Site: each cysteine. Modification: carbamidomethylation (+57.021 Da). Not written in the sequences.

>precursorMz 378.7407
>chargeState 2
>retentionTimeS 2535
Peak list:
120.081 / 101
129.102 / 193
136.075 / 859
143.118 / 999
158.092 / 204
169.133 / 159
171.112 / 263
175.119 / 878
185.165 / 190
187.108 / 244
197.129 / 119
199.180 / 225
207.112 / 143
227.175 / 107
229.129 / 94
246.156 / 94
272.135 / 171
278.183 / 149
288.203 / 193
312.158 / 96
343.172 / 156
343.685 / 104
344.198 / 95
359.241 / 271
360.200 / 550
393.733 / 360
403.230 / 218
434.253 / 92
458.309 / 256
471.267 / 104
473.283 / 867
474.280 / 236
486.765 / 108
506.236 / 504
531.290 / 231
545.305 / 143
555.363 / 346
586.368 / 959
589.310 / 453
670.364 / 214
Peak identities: 175.119 = y1, 360.200 = y3, 473.283 = y4, 586.368 = y5, 171.112 = b2, 158.092 = y1-NH3, 272.135 = y2-NH3, 343.172 = y3-NH3, 143.118 = a2, 199.180 = internal-LL-CO, 227.175 = internal-LL
Putative peptide: AVLLANR (90%)
Modifications: none
Error: +1.9 ppm
Matched intensity: 46%
From protein: Medium/long-chain-fatty-acid--[acyl-carrier-protein] ligase FadD10 (fadD10, P9WQ55)
Organism: Mycobacterium tuberculosis
Measured neutral mass: 755.467 Da

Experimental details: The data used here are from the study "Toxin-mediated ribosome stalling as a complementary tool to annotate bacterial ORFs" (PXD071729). Derived from Mycobacterium tuberculosis H37Rv. Peptides were generated by digestion with trypsin. Tandem mass spectra were obtained on Orbitrap Eclipse.